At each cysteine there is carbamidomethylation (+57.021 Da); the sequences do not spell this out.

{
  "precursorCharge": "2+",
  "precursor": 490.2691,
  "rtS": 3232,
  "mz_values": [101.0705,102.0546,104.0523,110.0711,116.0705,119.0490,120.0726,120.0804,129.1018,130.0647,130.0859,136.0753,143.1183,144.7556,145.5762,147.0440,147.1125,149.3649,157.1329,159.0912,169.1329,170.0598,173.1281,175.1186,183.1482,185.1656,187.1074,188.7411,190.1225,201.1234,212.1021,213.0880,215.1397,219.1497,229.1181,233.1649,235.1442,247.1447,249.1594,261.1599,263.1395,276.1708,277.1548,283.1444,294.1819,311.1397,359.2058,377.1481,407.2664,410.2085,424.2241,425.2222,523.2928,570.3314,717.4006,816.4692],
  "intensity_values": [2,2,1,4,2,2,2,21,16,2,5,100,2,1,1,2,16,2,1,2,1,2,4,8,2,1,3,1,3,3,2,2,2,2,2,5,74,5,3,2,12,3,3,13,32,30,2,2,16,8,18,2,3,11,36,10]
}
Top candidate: YVFYLFK (99%)
Monoisotopic mass: 978.5215 Da | Intensity explained: 86% | Backbone bonds with an ion: 6 of 6 | Residues whose order the peaks leave open: none
Peak annotations: 136.0753 [imm. Y], 235.1442 [a2], 717.4006 [y5], 294.1819 [y2], 311.1397 [int. FY], 120.0804 [imm. F], 424.2241 [int. FYL], 407.2664 [y3], 147.1125 [y1], 129.1018 [y1-H2O], 283.1444 [int. FY-CO], 263.1395 [b2], 570.3314 [y4], 816.4692 [y6], 410.2085 [b3], 130.0859 [y1-NH3], 233.1649 [int. LF-CO], 247.1447 [int. VF], 276.1708 [y2-H2O], 277.1548 [y2-NH3], 523.2928 [int. VFYL], 219.1497 [int. VF-CO], 261.1599 [int. LF], 359.2058 [y5 2+]

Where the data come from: Digestion of the proteins employed trypsin. MS used: Orbitrap Fusion Lumos.